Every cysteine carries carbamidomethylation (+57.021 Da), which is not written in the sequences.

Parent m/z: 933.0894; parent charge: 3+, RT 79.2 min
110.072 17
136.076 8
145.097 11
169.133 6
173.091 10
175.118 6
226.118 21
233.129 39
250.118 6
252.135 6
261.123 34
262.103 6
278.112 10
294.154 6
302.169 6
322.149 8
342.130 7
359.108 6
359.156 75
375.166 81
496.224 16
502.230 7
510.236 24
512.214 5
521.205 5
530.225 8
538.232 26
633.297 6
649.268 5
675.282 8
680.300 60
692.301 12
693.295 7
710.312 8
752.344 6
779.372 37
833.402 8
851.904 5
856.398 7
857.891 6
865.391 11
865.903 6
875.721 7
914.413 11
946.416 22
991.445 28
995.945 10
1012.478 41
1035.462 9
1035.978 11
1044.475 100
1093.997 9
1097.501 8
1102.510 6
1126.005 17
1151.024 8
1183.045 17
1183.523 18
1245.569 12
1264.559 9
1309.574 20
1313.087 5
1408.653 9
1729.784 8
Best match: ATPYNYPVPVRDDGNM[Oxidation]PDVPSHPQD
Estimated confidence: 90%
Other contenders: ATPYNYPVP[Oxidation]VRDDGNMPDVPSHPQD - 5%
Calculated mass: 2796.2450 Da
Intensity explained: 74%
Bond coverage: 11 of 24
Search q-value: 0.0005
From protein: NADH dehydrogenase [ubiquinone] 1 alpha subcomplex subunit 3 (Ndufa3, Q9CQ91)
Organism: Mus musculus
Cleavage: one end was not made by the enzyme
Assignments, assuming the first:
110.072 17 imm H
136.076 8 imm Y
145.097 11 a2
169.133 6 unassigned
173.091 10 b2
175.118 6 unassigned
226.118 21 int PQ
233.129 39 int PY-CO
250.118 6 int YN-CO
252.135 6 b3-H2O
261.123 34 int PY
262.103 6 y2
278.112 10 int YN
294.154 6 unassigned
302.169 6 unassigned
322.149 8 int PSH
342.130 7 y3-NH3
359.108 6 unassigned
359.156 75 y3
375.166 81 int PYN
496.224 16 unassigned
502.230 7 unassigned
510.236 24 unassigned
512.214 5 unassigned
521.205 5 unassigned
530.225 8 b5-NH3
538.232 26 int PYNY
633.297 6 int PDVPSH
649.268 5 unassigned
675.282 8 unassigned
680.300 60 y6
692.301 12 b6-H2O
693.295 7 b6-NH3
710.312 8 b6
752.344 6 unassigned
779.372 37 y7
833.402 8 unassigned
851.904 5 unassigned
856.398 7 unassigned
857.891 6 unassigned
865.391 11 unassigned
865.903 6 unassigned
875.721 7 y23^3
914.413 11 y17-CH4SO^2
946.416 22 y17^2
991.445 28 y9
995.945 10 y18^2
1012.478 41 y19-CH4SO^2
1035.462 9 y19-H2O^2
1035.978 11 unassigned
1044.475 100 y19^2
1093.997 9 unassigned
1097.501 8 unassigned
1102.510 6 unassigned
1126.005 17 y20^2
1151.024 8 unassigned
1183.045 17 unassigned
1183.523 18 unassigned
1245.569 12 unassigned
1264.559 9 y22^2
1309.574 20 unassigned
1313.087 5 y23^2
1408.653 9 unassigned
1729.784 8 unassigned

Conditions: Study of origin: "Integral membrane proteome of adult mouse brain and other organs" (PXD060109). Sample origin: Mus musculus. Sample details: genotype: wild type; material: heart; extract: integral membrane fraction (carbonate-extracted); time: adult. The digestion used trypsin.